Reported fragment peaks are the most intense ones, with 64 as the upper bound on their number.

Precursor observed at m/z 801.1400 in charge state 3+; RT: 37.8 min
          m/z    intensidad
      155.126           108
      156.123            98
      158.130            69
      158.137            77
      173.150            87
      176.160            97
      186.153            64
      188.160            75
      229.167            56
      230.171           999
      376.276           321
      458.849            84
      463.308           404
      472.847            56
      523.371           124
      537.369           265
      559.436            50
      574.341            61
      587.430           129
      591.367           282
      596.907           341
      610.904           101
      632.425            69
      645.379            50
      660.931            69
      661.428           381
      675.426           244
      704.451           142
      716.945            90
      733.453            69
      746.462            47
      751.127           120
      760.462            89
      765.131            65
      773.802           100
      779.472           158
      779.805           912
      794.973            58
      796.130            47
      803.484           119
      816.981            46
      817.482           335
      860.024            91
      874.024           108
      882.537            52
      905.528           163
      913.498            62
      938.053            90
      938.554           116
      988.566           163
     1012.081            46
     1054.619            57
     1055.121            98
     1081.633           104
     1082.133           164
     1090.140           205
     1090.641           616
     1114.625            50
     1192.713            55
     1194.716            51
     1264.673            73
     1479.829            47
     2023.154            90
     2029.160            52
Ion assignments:
- y1 +K(tmt), 376.276
- y2 +S, 463.308
- y3 +Q, 591.367
- y4 +L, 704.451
- y6 +SN, 905.528
- b1 +(tmt)-K(tmt), 587.430
- b2++ +K(tmt), 472.847
- b3++ +E, 537.369
- b4++ +F, 610.904
- b5++ +E, 675.426
- y3-NH3, 574.341
- y7-CH4SO, 988.566
- y9-CH4SO, 1264.673
- a1, 559.436
- parent-CH4SO+++, 779.805
- cleaved tag, 230.171
Candidates, best first: {"(tmt)-K(tmt)K(tmt)EFEM(ox)SNLQSK(tmt)": "99%"}
Elemental formula: C95[13C]16H185N21[15N]4O30S
Theoretical neutral mass: 2400.3858 Da
Precursor mass error: +5.1 ppm
Intensity explained: 45%
Backbone bonds with an ion: 10 of 11
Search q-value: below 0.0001
Neutral mass: 2400.398 Da
Order not shown by the fragments: S7-N8

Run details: The sample material stems from Mus musculus. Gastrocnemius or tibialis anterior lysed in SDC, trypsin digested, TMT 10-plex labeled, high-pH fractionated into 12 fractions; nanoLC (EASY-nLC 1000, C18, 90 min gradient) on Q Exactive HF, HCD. Sample details: material: skeletal muscle. Peptides were produced with trypsin as the protease. The mass spectrometer was Q Exactive HF.